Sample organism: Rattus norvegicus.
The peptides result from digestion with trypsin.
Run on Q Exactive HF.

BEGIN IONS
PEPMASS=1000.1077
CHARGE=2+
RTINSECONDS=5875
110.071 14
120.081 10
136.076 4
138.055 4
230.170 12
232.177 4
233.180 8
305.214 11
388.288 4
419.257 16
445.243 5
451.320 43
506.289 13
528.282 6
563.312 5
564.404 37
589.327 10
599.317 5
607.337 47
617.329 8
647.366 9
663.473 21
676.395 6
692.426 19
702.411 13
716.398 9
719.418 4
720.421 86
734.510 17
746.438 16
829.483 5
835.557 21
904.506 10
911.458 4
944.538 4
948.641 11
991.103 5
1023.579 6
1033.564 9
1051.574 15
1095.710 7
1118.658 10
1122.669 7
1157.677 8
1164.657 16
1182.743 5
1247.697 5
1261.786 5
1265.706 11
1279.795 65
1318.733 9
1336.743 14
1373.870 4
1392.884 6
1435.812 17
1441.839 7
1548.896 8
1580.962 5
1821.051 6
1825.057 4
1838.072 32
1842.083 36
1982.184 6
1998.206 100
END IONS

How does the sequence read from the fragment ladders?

The precursor is at m/z 1000.1077, its charge is 2+, and its neutral mass is 1998.201 Da.

y ions: C-terminus first, starting mass water plus a proton (19.018):
y1 451.320: +432.302 = K(+304.21)
y2 564.404: +113.084 = L/I
y3 663.473: +99.069 = V
y4 734.510: +71.037 = A
y5 835.557: +101.047 = T
y6 948.641: +113.084 = L/I
y7 1095.710: +147.069 = F
y8 1182.743: +87.033 = S
y9 1279.795: +97.052 = P
y10 1392.884: +113.089 = L/I
y12 1580.962: +188.078 = tentatively G + M, or S + T, order unknown
Delta (MH+ - last y): 418.25 = N with the terminal +304.21

b-ion ladder, read starting at the N-terminus, from a single proton (1.007):
b1 419.257: +418.250 = N with the terminal +304.21
b2 506.289: +87.032 = S
b3 607.337: +101.048 = T
b4 720.421: +113.084 = L/I
b6 904.506: +184.085 = tentatively P + S, order unknown
b7 1051.574: +147.068 = F
b8 1164.657: +113.083 = L/I
b9 1265.706: +101.049 = T
b10 1336.743: +71.037 = A
b11 1435.812: +99.069 = V
b12 1548.896: +113.084 = L/I
Last b ion to whole peptide (MH+, less water): 432.30 = K(+304.21)

Matched peptide: [+304.2071]-NSTLPSFLTAVLK[+304.2071]. Calculated mass: 1998.201 Da. The mass differences alone cannot distinguish L from I.

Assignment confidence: confident, 99%
Peaks accounted for: 451.32 [y1], 564.40 [y2], 663.47 [y3], 734.51 [y4], 835.56 [y5], 948.64 [y6], 1095.71 [y7], 1182.74 [y8], 1279.80 [y9], 1392.88 [y10], 1580.96 [y12], 419.26 [b1], 506.29 [b2], 607.34 [b3], 720.42 [b4], 904.51 [b6], 1051.57 [b7], 1164.66 [b8], 1265.71 [b9], 1336.74 [b10], 1435.81 [b11], 1548.90 [b12], 1261.79 [y9-H2O], 589.33 [b3-H2O], 702.41 [b4-H2O], 1033.56 [b7-H2O], 1247.70 [b9-H2O], 1318.73 [b10-H2O], 692.43 [a4], 1023.58 [a7], 991.10 [prec-H2O++], 445.24 [int. LPSF], 617.33 [int. PSFLTA], 120.08 [immonium F], 305.21 [intact tag]